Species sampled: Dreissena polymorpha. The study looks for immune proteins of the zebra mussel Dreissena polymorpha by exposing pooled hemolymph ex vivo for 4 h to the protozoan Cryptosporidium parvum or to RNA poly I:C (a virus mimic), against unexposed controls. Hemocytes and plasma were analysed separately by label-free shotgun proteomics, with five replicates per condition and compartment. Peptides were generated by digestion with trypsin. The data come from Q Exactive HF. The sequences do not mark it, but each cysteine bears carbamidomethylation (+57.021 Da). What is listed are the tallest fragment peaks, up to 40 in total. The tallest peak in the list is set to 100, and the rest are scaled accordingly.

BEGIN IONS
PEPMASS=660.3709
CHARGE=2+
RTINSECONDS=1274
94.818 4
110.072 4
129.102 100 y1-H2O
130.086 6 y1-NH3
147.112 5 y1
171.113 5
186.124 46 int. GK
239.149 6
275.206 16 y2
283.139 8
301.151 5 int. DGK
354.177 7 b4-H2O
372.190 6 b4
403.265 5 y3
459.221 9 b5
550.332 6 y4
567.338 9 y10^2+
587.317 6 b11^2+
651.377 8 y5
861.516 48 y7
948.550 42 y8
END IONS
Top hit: ADGKSPITFQKK (99%)
Formula: C59H98N16O18 | Share of listed intensity explained: 92% | Taxon: Dreissena polymorpha | Precursor neutral mass: 1318.727 Da | Residues whose order the peaks leave open: A1-D2, G3-K4, P6-I7